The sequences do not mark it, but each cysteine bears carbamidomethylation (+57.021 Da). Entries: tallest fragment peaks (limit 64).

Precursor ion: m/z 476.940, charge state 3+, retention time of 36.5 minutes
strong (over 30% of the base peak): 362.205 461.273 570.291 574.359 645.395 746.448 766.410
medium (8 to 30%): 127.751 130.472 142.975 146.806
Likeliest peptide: SPQSGLLTALVGSAK (confidence 90%)
Chemical formula: C62H109N17O21
Monoisotopic mass: 1427.7984 Da
Share of listed intensity explained: 83%
Bonds covered: 6 of 14
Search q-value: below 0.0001
Fragment ions: 645.395 -> y(7), 574.359 -> y(6), 461.273 -> y(5), 362.205 -> y(4), 746.448 -> y(8), 570.291 -> b(6), 766.410 -> b(8)-18

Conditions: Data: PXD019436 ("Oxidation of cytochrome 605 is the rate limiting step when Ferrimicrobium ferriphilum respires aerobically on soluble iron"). The sample was sourced from Ferrimicrobium acidiphilum DSM 19497. The sample: strain: DSM 19497; material: cells. Enzyme used for proteolysis: trypsin. MS instrument: Orbitrap Fusion | fragmentation: HCD.